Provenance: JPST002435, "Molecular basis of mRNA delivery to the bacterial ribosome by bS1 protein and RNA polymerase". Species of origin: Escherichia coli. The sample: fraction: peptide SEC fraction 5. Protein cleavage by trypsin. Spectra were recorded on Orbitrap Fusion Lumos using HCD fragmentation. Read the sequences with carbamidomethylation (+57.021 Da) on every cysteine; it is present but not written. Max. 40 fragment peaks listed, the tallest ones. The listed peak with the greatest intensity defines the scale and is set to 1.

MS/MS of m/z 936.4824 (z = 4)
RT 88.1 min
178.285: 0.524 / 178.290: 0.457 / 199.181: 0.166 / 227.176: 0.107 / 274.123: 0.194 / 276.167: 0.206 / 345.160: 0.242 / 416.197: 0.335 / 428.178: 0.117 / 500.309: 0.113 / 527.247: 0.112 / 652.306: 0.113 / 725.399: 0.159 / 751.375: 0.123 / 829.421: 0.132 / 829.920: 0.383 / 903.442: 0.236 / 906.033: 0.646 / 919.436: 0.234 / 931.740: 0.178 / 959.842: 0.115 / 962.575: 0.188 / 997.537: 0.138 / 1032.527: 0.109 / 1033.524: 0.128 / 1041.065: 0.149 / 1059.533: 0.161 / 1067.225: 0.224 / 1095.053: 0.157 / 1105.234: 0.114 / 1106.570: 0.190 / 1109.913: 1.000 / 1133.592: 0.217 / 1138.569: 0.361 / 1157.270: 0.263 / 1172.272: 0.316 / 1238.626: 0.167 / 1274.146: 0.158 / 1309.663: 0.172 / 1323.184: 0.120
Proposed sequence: LCAAPLVEGTLAATVSAASGADIDKVIFDAM[Oxidation]HALEAK (90%)
Elemental formula: C163H268N42O54S2; Monoisotopic mass: 3741.8957 Da; Mass error: +1.3 ppm; Matched intensity: 41%; Bond coverage: 10 of 36; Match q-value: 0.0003; Protein's organism: Escherichia coli; Precursor neutral mass: 3741.900 Da
Fragment ions: 1059.533 -> y20++, 1095.053 -> y21++ +A, 1138.569 -> y22++ +S, 1238.626 -> y24++ +TV, 1274.146 -> y25++ +A, 1309.663 -> y26++ +A, 1109.913 -> y33+++, 1133.592 -> y34+++ +A, 1157.270 -> y35+++ +A, 274.123 -> b2 +LC, 345.160 -> b3 +A, 416.197 -> b4 +A, 725.399 -> b7 +PLV, 1106.570 -> y22-CH4SO++